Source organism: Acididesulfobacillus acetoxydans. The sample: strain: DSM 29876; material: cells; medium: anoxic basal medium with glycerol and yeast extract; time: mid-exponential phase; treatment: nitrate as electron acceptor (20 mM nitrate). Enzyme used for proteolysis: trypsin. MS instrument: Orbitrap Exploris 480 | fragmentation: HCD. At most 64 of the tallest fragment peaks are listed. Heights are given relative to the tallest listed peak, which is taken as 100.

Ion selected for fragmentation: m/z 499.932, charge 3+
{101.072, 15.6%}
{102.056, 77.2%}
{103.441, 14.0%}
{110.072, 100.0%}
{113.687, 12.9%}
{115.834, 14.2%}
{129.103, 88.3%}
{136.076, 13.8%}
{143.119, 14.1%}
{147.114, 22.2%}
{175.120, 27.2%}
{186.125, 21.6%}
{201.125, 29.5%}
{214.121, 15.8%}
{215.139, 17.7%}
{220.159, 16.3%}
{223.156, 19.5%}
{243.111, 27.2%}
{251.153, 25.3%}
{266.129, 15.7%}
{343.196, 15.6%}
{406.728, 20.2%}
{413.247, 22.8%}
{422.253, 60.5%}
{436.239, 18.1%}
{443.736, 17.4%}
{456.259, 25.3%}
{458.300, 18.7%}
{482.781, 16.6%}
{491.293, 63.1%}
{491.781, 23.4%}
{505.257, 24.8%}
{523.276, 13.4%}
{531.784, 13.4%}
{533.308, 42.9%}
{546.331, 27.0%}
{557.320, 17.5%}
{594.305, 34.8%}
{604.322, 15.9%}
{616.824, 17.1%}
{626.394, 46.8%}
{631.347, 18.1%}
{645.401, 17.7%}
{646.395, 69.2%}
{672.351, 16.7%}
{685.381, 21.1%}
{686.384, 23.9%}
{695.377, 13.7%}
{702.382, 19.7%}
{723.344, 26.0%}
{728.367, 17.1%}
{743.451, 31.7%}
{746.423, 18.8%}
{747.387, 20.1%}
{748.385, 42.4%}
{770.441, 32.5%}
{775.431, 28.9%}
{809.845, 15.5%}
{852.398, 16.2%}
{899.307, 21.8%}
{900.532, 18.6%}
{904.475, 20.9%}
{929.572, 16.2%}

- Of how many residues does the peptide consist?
  Peptide length = 13 residues.

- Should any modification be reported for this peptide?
  No.

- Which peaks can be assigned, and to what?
  147.114 → y1+
533.308 → y4+
646.395 → y5+
775.431 → y6+
904.475 → y7+
531.784 → y9++
616.824 → y11++
266.129 → b2+
436.239 → b4+
523.276 → b5+
594.305 → b6+
723.344 → b7+
852.398 → b8+
129.103 → y1-H2O+
443.736 → y7-H2O++
672.351 → y12-NH3++
505.257 → b5-H2O+
101.072 → Q immonium
102.056 → E immonium
110.072 → H immonium

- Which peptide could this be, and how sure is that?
  HQGISAEELERTK [99%]

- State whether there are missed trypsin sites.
  The count is 1, after R11.

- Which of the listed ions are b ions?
  b2, b4, b5, b6, b7 and b8.